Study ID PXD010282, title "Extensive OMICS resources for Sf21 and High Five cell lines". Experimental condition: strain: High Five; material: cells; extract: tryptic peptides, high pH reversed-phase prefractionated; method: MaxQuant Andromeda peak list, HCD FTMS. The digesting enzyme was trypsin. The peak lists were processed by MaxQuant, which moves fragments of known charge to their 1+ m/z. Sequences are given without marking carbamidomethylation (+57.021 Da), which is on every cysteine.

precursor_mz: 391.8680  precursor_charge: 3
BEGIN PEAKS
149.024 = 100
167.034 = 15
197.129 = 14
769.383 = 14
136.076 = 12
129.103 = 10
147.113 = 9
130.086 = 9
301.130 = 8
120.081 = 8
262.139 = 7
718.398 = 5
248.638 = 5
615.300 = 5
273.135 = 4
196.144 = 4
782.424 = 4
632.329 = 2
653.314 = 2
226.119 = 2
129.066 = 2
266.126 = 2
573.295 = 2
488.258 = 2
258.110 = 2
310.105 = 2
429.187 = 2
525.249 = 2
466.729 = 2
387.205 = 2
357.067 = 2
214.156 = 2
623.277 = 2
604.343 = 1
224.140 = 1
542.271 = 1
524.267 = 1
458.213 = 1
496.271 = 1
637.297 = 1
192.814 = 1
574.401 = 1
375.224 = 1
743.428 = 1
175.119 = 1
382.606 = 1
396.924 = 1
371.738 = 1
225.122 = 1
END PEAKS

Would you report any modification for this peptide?
None.

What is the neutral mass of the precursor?
Taking the proton mass 1.00728 off the m/z and then multiplying by 3 gives 1172.582 Da.

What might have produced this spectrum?
QIYHQELDK
Match probability: 99%

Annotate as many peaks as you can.
129.10 is y1-H2O | 130.09 is y1-NH3 | 136.08 is immonium Y | 147.11 is y1 | 214.16 is a2 | 224.14 is b2-H2O | 225.12 is b2-NH3 | 262.14 is y2 | 375.22 is y3 | 387.21 is b3-H2O | 429.19 is int(YHQ) | 458.21 is y7-NH3(2+) | 466.73 is y7(2+) | 524.27 is b4-H2O | 525.25 is b4-NH3 | 542.27 is b4 | 615.30 is y5-NH3 | 632.33 is y5 | 653.31 is b5-NH3 | 769.38 is y6

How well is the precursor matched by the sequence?
That is an error of -0.4 ppm, since the calculated m/z is 391.8681.

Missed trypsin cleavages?
No, none.

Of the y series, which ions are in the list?
y1, y2, y3, y5, y6 and y7.

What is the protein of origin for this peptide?
Homeobox protein extradenticle (SFRICE_000288, A0A2H1VA77, Spodoptera frugiperda), residues 155 to 163; the same sequence is also encoded elsewhere (other genes: 2).